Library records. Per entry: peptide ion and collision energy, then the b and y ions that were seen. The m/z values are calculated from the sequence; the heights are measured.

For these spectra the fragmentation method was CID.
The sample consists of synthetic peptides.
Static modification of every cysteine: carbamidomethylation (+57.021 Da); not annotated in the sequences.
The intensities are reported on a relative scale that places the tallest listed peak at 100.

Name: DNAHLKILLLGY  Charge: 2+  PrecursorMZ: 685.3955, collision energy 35
230.077 1 b2
239.103 5 y2
301.114 1 b3
340.180 6 b6(2+)
352.187 10 y3
396.722 2 b7(2+)
410.271 4 y7(2+)
438.173 10 b4
453.264 8 b8(2+)
465.271 6 y4
466.813 1 y8(2+)
509.806 29 b9(2+)
535.342 20 y9(2+)
551.257 21 b5
566.348 100 b10(2+)
570.861 9 y10(2+)
578.355 4 y5
594.859 34 b11(2+)
627.882 17 y11(2+)
679.352 1 b6
691.439 1 y6
792.436 11 b7
819.534 15 y7
905.520 25 b8
932.618 12 y8
1018.604 37 b9
1069.677 5 y9
1131.688 9 b10
1140.714 1 y10
1188.710 1 b11

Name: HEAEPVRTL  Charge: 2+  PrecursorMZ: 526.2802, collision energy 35
233.150 17 y2
234.098 2 b4(2+)
267.109 45 b2
282.624 1 b5(2+)
293.190 1 y5(2+)
332.158 1 b6(2+)
338.146 5 b3
389.251 4 y3
393.229 1 y7(2+)
410.209 20 b7(2+)
457.751 1 y8(2+)
460.733 71 b8(2+)
467.188 30 b4
488.319 1 y4
564.241 1 b5
585.372 54 y5
663.310 3 b6
714.414 20 y6
785.452 100 y7
819.411 14 b7
914.494 31 y8
920.458 3 b8

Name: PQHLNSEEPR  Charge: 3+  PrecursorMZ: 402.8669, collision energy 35
136.589 1 y2(2+)
175.119 4 y1
182.092 1 b3(2+)
201.111 1 y3(2+)
226.119 2 b2
238.634 3 b4(2+)
265.632 1 y4(2+)
272.172 100 y2
295.656 46 b5(2+)
309.148 5 y5(2+)
339.172 10 b6(2+)
363.178 18 b3
366.170 4 y6(2+)
401.214 1 y3
403.693 1 b7(2+)
422.712 4 y7(2+)
468.215 53 b8(2+)
476.262 9 b4
491.241 2 y8(2+)
530.257 14 y4
555.270 3 y9(2+)
590.305 7 b5
617.289 27 y5
677.337 1 b6
731.332 5 y6
806.379 2 b7
844.416 1 y7
935.422 1 b8

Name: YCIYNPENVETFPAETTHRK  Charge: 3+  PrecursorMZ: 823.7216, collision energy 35
271.164 1 y4(2+)
303.214 1 y2
324.101 16 b2
437.185 14 b3
440.273 1 y3
470.254 4 y8(2+)
541.320 1 y4
594.312 2 y10(2+)
600.249 5 b4
642.368 2 y5
658.833 5 y11(2+)
708.367 3 y12(2+)
714.292 13 b5
765.389 3 y13(2+)
771.411 2 y6
811.344 1 b6
842.448 1 y7
878.437 100 y15(2+)
935.458 54 y16(2+)
939.501 4 y8
940.387 2 b7
1054.430 1 b8
1083.975 1 b18(2+)
1086.569 1 y9
1153.547 4 y19(2+)
1187.617 2 y10
1282.541 1 b10
1316.659 1 y11
1383.589 1 b11
1530.657 1 b12

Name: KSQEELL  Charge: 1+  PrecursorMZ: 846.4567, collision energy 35
245.186 1 y2
344.193 2 b3
374.229 2 y3
473.235 8 b4
503.271 1 y4
602.278 24 b5
631.330 4 y5
715.362 100 b6
718.362 4 y6

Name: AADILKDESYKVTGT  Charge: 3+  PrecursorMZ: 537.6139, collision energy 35
177.087 2 y2
258.108 19 b3
278.135 1 y3
306.689 1 b6(2+)
334.684 4 y6(2+)
364.203 1 b7(2+)
371.193 13 b4
377.203 1 y4
378.200 5 y7(2+)
428.724 10 b8(2+)
472.240 9 b9(2+)
484.277 30 b5
500.235 2 y9(2+)
505.298 8 y5
553.772 3 b10(2+)
564.283 16 y10(2+)
617.819 4 b11(2+)
620.825 59 y11(2+)
667.354 13 b12(2+)
668.361 34 y6
677.367 24 y12(2+)
717.877 38 b13(2+)
727.398 30 b7
734.880 100 y13(2+)
746.388 33 b14(2+)
755.393 11 y7
770.399 9 y14(2+)
856.441 8 b8
884.436 1 y8
943.473 5 b9
999.463 1 y9
1106.536 2 b10
1127.558 1 y10
1234.631 1 b11

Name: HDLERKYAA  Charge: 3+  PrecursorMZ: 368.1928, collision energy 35
161.092 9 y2
253.093 32 b2
304.679 33 y5(2+)
324.155 4 y3
326.164 5 b5(2+)
390.212 20 b6(2+)
425.743 64 y7(2+)
452.250 5 y4
471.743 33 b7(2+)
483.256 62 y8(2+)
495.220 11 b4
507.262 100 b8(2+)
608.352 2 y5
651.321 1 b5
737.394 1 y6
779.416 2 b6

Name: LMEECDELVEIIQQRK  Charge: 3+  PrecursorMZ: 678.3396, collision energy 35
216.140 1 y3(2+)
245.132 6 b2
280.169 1 y4(2+)
303.214 1 y2
336.711 1 y5(2+)
374.174 3 b3
393.253 1 y6(2+)
431.272 1 y3
457.775 1 y7(2+)
503.217 2 b4
507.309 2 y8(2+)
559.331 1 y4
563.851 1 y9(2+)
628.372 5 y10(2+)
663.248 1 b5
672.415 1 y5
685.886 6 y11(2+)
765.901 23 y12(2+)
778.275 1 b6
785.499 1 y6
830.422 41 y13(2+)
894.943 100 y14(2+)
907.317 1 b7
914.542 1 y7
943.953 1 b15(2+)
960.464 22 y15(2+)
1013.610 1 y8
1020.401 1 b8
1119.470 1 b9
1126.694 1 y9
1248.512 1 b10
1255.737 1 y10
1361.596 1 b11
1370.764 1 y11
1474.680 1 b12
1602.739 1 b13
1788.880 1 y14

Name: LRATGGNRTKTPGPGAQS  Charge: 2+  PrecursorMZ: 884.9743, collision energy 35
270.192 4 b2
341.230 1 b3
362.167 1 y4
421.722 1 y9(2+)
442.277 4 b4
459.220 24 y5
464.260 1 b9(2+)
499.299 4 b5
516.241 11 y6
528.307 4 b10(2+)
550.296 1 y11(2+)
556.320 5 b6
578.831 2 b11(2+)
607.318 1 y12(2+)
613.294 75 y7
627.357 4 b12(2+)
655.868 14 b13(2+)
664.339 1 y14(2+)
670.363 11 b7
704.394 2 b14(2+)
714.342 21 y8
732.905 9 b15(2+)
750.382 6 y16(2+)
768.424 15 b16(2+)
826.464 15 b8
828.432 5 y17(2+)
832.453 100 b17(2+)
842.437 38 y9
927.512 4 b9
943.484 14 y10
1055.607 15 b10
1099.585 7 y11
1156.655 5 b11
1213.628 3 y12
1253.707 1 b12
1270.650 5 y13
1310.729 3 b13
1327.671 9 y14
1428.719 8 y15
1464.803 1 b15
1499.756 20 y16

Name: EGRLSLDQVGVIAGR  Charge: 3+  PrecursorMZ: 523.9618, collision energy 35
152.092 1 y3(2+)
172.090 1 b3(2+)
175.119 9 y1
187.071 2 b2
208.634 2 y4(2+)
232.140 9 y2
258.169 4 y5(2+)
272.148 5 b5(2+)
286.679 4 y6(2+)
303.178 16 y3
336.214 4 y7(2+)
343.172 5 b3
386.203 8 b7(2+)
400.243 10 y8(2+)
416.262 42 y4
450.233 16 b8(2+)
456.257 12 b4
457.756 17 y9(2+)
499.767 55 b9(2+)
514.298 48 y10(2+)
515.330 100 y5
528.278 2 b10(2+)
543.289 5 b5
572.352 94 y6
577.812 33 b11(2+)
614.356 12 y12(2+)
634.354 15 b12(2+)
656.373 6 b6
669.872 9 b13(2+)
671.420 37 y7
692.407 8 y13(2+)
698.383 8 b14(2+)
720.918 7 y14(2+)
771.400 7 b7
799.478 39 y8
899.458 7 b8
914.505 3 y9
998.527 2 b9
1055.548 1 b10
1154.616 1 b11

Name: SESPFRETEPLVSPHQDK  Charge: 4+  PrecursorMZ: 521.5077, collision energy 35
147.113 1 y1
176.424 1 y4(3+)
208.775 1 y5(3+)
217.082 51 b2
262.140 3 y2
264.132 2 y4(2+)
304.114 16 b3
308.503 1 y8(3+)
312.659 4 y5(2+)
340.854 27 y9(3+)
352.672 2 b6(2+)
356.175 8 y6(2+)
383.868 2 y10(3+)
390.198 8 y3
401.167 7 b4
405.709 4 y7(2+)
417.193 4 b7(2+)
417.551 4 y11(3+)
460.565 3 y12(3+)
462.251 4 y8(2+)
467.717 12 b8(2+)
510.777 97 y9(2+)
527.257 1 y4
532.238 14 b9(2+)
548.235 2 b5
561.621 4 y14(3+)
565.278 3 b15(3+)
575.299 5 y10(2+)
580.765 6 b10(2+)
593.972 100 y15(3+)
607.964 3 b16(3+)
637.307 8 b11(2+)
646.306 3 b17(3+)
665.997 6 y17(3+)
686.841 4 b12(2+)
690.344 3 y12(2+)
704.336 2 b6
711.342 14 y6
730.357 2 b13(2+)
768.394 1 y13(2+)
810.410 7 y7
833.379 1 b7
841.928 1 y14(2+)
847.413 7 b15(2+)
890.455 1 y15(2+)
911.442 1 b16(2+)
923.495 1 y8
934.427 1 b8
968.955 1 b17(2+)
1020.547 2 y9
1063.469 2 b9

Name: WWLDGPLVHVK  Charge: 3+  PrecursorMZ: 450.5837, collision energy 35
147.113 4 y1
192.124 1 y3(2+)
241.658 4 y4(2+)
246.181 10 y2
298.200 1 y5(2+)
346.726 18 y6(2+)
373.166 40 b2
375.237 87 y7(2+)
383.240 19 y3
432.751 23 y8(2+)
482.309 41 y4
486.250 4 b3
489.293 100 y9(2+)
552.785 7 b9(2+)
582.332 67 y10(2+)
595.393 21 y5
601.277 49 b4
602.319 71 b10(2+)
658.298 10 b5
692.445 4 y6
749.467 10 y7
755.351 4 b6
864.494 6 y8
868.435 3 b7
967.504 1 b8
977.578 1 y9
1104.562 1 b9

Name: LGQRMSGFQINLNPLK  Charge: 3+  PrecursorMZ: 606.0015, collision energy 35
171.113 1 b2
179.128 1 y3(2+)
228.140 1 b4(2+)
236.150 1 y4(2+)
260.197 2 y2
293.660 1 b5(2+)
299.171 2 b3
337.176 3 b6(2+)
349.713 2 y6(2+)
357.250 20 y3
406.255 11 y7(2+)
439.221 8 b8(2+)
455.272 4 b4
470.285 9 y8(2+)
471.293 27 y4
503.250 100 b9(2+)
543.819 7 y9(2+)
559.792 34 b10(2+)
572.330 3 y10(2+)
584.377 28 y5
586.313 10 b5
615.846 1 y11(2+)
616.814 15 b11(2+)
673.345 38 b6
673.356 38 b12(2+)
681.366 6 y12(2+)
698.420 90 y6
730.366 34 b7
730.377 34 b13(2+)
759.417 4 y13(2+)
778.904 5 b14(2+)
811.504 65 y7
823.446 11 y14(2+)
835.446 19 b15(2+)
851.956 13 y15(2+)
877.435 18 b8
939.562 11 y8
1005.493 18 b9
1086.631 1 y9
1118.578 3 b10
1143.652 1 y10
1230.684 1 y11
1232.620 1 b11
1345.704 1 b12
1459.747 1 b13